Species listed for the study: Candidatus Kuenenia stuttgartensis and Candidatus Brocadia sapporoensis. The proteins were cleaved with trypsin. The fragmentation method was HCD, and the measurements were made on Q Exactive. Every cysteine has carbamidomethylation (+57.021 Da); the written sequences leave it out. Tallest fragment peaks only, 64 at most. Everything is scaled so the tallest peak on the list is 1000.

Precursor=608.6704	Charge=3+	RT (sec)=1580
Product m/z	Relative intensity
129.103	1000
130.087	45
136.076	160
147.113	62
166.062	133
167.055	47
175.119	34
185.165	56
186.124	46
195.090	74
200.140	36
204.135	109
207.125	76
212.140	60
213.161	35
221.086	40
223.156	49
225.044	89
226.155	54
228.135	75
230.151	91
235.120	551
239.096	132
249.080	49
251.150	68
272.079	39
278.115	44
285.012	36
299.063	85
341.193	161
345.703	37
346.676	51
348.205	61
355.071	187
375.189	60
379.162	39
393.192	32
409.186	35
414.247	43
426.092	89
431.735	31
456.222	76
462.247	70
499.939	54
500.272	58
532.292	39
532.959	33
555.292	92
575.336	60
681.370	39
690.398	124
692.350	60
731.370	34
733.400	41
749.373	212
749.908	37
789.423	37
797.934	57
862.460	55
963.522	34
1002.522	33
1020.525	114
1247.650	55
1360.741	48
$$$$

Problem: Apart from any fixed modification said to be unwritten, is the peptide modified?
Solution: No reportable modification.

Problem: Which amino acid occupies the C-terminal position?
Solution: K, lysine.

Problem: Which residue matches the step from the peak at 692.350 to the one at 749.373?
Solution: The difference is 57.023, which corresponds to glycine (G), residue mass 57.021.

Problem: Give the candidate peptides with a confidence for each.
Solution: TKPHLNIGTIGHVDHGK
Match probability: 99%

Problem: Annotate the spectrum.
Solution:
- 129.103: y(1)-H2O+
- 130.087: y(1)-NH3+
- 147.113: y(1)+
- 186.124: y(2)-H2O+
- 204.135: y(2)+
- 212.140: b(2)-H2O+
- 230.151: b(2)+
- 341.193: y(3)+
- 346.676: y(6)++
- 348.205: int PHL
- 375.189: y(7)++
- 409.186: int GHVD
- 431.735: y(8)++
- 456.222: y(4)+
- 462.247: int PHLN
- 499.939: y(14)+++
- 500.272: y(14)+++ isotope
- 532.292: y(15)+++
- 555.292: y(5)+
- 575.336: int PHLNI
- 692.350: y(6)+
- 731.370: y(7)-H2O+
- 733.400: b(14)-H2O++
- 749.373: y(7)+
- 789.423: y(15)-NH3++
- 797.934: y(15)++
- 862.460: y(8)+
- 1002.522: y(10)-H2O+
- 1020.525: y(10)+
- 1247.650: y(12)+
- 1360.741: y(13)+